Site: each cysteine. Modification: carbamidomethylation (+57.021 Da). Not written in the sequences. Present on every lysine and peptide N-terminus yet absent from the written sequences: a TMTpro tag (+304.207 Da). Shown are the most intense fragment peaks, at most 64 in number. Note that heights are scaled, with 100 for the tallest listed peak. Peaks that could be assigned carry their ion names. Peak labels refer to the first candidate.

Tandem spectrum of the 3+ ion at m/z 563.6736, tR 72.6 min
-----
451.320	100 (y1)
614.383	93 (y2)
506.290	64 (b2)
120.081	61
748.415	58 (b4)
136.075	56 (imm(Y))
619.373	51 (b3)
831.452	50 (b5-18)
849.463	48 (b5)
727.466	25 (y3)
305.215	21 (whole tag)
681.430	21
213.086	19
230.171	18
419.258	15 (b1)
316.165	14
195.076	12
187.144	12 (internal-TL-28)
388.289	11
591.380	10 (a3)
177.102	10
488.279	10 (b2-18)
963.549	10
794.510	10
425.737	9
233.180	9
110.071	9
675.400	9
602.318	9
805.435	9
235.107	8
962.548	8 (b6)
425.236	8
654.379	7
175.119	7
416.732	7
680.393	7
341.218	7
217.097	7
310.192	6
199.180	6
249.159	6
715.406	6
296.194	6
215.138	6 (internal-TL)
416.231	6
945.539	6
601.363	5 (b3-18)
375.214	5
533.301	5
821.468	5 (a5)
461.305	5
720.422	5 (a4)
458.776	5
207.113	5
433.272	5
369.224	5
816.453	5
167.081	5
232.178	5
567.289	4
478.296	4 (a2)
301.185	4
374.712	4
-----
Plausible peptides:
- NSLETLLYK (confidence 0.99)
Modified residues: only the fixed ones
Calculated monoisotopic mass: 1688.0006 Da
Precursor mass error: -0.9 ppm
Bonds covered: 8 of 8
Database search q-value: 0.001
Taxon: Homo sapiens
Neutral mass: 1687.999 Da
Order taken from the database: none

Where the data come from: organism=Homo sapiens. Proteolysis was carried out with trypsin. Peptides were fragmented with HCD.